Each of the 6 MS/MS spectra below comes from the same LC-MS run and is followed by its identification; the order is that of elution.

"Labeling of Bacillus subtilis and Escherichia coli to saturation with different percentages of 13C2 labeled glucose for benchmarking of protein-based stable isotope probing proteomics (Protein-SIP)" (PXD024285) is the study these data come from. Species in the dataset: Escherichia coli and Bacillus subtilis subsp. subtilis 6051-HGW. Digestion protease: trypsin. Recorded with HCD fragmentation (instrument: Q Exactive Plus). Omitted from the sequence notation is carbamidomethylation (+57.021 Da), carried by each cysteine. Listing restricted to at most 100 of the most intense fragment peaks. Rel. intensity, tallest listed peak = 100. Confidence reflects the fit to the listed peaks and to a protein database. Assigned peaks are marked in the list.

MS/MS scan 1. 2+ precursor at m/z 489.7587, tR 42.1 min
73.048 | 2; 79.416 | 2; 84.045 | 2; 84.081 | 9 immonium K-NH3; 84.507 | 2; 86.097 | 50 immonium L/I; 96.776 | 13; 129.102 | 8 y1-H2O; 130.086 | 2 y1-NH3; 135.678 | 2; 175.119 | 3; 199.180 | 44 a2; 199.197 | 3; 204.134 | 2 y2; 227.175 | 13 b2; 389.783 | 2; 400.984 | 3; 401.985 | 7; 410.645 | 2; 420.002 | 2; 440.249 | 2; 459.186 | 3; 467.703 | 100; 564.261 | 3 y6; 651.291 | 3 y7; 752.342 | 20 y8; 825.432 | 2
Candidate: LITSSSADGK (confidence 0.90)
Share of listed intensity explained: 50%; Bonds covered: 4 of 9; Neutral mass: 977.503 Da

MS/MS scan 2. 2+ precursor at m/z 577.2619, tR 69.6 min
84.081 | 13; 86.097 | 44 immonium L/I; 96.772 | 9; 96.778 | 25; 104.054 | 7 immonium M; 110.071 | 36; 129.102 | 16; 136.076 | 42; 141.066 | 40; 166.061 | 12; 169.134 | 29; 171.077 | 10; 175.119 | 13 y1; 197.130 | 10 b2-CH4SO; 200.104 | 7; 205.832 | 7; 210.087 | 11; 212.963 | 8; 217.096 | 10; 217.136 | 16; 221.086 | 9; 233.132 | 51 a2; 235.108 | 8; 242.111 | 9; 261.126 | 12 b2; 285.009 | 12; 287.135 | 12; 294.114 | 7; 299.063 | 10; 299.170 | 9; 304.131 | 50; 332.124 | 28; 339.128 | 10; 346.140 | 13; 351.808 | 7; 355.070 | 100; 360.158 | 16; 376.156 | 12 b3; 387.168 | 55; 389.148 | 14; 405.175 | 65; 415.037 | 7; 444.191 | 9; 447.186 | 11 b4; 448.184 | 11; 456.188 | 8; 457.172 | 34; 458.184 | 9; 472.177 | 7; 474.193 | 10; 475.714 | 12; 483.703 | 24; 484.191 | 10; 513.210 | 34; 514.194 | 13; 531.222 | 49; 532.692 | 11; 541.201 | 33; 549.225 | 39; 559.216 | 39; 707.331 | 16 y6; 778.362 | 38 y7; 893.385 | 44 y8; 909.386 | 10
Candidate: M(ox)LDAGMNVMR (confidence 0.90)
Share of listed intensity explained: 19%; Bonds covered: 4 of 9; Neutral mass: 1152.509 Da

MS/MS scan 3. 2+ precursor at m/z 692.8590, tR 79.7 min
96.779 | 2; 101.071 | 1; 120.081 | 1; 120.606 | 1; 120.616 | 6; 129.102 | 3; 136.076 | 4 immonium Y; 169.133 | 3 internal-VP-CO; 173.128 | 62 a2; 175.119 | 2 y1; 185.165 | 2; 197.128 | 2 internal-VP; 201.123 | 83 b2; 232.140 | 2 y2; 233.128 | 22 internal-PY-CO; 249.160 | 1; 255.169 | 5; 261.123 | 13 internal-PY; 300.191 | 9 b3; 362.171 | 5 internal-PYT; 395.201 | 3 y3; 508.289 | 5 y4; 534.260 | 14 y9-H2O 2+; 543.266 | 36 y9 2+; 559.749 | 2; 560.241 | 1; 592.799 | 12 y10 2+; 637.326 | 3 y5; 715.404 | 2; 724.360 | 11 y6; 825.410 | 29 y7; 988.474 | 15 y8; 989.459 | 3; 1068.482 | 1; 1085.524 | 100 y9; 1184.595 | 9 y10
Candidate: TVVPYTSEIYGR (confidence 0.99)
Share of listed intensity explained: 93%; Bonds covered: 10 of 11; Neutral mass: 1383.703 Da

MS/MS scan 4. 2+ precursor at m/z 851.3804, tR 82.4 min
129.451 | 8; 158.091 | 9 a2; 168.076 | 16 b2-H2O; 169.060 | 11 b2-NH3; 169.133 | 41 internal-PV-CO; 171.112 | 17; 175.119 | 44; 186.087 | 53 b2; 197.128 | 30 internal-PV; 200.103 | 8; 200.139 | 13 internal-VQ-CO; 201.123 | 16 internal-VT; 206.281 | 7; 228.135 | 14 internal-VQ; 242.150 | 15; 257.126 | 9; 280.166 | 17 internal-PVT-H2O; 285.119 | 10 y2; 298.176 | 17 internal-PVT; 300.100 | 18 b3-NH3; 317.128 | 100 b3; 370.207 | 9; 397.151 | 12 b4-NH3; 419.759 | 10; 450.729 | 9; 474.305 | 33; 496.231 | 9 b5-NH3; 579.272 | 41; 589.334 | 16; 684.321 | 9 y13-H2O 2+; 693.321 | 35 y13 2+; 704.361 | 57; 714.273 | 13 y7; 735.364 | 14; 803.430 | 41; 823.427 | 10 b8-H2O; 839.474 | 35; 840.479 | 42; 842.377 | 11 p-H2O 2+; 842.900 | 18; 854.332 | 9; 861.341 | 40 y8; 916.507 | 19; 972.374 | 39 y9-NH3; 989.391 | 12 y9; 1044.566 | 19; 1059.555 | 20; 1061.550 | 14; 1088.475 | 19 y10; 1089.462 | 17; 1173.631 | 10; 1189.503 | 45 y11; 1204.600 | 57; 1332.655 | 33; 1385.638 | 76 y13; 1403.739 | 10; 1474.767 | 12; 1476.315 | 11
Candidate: QGMPVTVQFGDEAGHE (confidence 0.99)
Share of listed intensity explained: 51%; Bonds covered: 8 of 15; Neutral mass: 1700.746 Da

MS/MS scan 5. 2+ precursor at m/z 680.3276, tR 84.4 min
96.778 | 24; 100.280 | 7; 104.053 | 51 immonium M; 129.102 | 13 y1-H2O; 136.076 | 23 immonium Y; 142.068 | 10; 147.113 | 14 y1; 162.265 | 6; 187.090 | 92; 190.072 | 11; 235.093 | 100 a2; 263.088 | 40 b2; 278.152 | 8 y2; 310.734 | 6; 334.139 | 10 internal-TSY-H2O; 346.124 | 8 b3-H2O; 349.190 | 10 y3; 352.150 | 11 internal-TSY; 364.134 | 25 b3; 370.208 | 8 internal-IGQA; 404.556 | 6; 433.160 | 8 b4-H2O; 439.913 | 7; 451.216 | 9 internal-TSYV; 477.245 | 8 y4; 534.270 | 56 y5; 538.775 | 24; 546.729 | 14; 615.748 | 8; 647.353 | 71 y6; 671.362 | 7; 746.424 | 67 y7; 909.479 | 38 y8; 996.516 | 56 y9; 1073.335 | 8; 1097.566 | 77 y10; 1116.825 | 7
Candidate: MMTSYVIGQAMK (confidence 0.99)
Share of listed intensity explained: 75%; Bonds covered: 10 of 11; Neutral mass: 1358.641 Da

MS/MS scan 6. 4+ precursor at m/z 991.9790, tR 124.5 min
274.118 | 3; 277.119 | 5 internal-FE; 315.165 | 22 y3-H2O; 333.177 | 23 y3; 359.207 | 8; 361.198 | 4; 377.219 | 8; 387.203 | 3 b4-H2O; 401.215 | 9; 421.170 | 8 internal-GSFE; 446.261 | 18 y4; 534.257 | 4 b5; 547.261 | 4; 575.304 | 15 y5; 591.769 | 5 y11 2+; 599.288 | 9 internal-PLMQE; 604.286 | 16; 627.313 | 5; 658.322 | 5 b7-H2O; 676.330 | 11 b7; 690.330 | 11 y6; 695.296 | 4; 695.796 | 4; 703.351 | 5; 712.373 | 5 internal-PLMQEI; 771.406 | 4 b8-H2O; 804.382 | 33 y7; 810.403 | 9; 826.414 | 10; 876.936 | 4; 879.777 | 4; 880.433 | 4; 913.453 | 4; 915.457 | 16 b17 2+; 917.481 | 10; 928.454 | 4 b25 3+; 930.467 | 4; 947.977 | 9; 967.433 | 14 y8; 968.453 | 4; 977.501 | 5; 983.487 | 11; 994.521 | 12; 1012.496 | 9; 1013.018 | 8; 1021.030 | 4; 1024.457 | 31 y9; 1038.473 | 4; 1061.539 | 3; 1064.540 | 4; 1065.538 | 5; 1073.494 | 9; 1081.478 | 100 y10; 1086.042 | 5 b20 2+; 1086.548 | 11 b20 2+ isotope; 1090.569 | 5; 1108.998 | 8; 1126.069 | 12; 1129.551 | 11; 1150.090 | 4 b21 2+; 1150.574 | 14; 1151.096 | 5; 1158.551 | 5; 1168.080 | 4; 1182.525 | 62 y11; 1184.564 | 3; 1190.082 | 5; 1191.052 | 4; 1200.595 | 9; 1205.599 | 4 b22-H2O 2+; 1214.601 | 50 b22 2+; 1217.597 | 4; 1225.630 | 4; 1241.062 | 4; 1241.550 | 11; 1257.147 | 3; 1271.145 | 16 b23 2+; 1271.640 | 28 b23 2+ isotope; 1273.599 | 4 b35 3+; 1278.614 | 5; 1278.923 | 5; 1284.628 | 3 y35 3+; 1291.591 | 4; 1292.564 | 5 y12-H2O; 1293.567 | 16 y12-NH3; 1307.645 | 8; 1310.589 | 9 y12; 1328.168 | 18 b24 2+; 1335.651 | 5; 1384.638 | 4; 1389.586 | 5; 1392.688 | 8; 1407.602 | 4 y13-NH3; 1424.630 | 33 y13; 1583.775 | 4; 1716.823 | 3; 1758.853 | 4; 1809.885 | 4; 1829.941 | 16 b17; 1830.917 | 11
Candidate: IGSFEAALLAYVDRDHAPLMQEINQTGGYNDEIEGK (confidence 0.99)
Share of listed intensity explained: 62%; Bonds covered: 19 of 35; Neutral mass: 3963.887 Da